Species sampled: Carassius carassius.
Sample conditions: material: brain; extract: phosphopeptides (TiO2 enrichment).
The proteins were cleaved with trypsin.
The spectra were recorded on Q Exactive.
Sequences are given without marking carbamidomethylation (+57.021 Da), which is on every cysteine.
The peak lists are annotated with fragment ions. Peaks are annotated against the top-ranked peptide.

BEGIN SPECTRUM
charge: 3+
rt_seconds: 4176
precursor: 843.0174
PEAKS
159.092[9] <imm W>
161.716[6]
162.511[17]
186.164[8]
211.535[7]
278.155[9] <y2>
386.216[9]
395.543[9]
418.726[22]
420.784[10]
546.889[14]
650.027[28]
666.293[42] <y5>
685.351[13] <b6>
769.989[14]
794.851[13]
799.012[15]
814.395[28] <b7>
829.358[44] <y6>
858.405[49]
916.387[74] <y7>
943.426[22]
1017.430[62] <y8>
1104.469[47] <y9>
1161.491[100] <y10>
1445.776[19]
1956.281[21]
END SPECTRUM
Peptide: KVAEQEEEQS[+79.9663]QGSTSYSDWMK
ID confidence: 99%
Next best: -
PTMs: phosphorylation on S10 | Elemental formula: C102H156N27O44PS | Share of listed intensity explained: 60% | Bonds covered: 9 of 20 | Protein match: Microtubule-associated protein 1B-like isoform X1 (LOC113066880, A0A6P6ME03) | Position in protein: 348-368 | Neutral mass: 2526.030 Da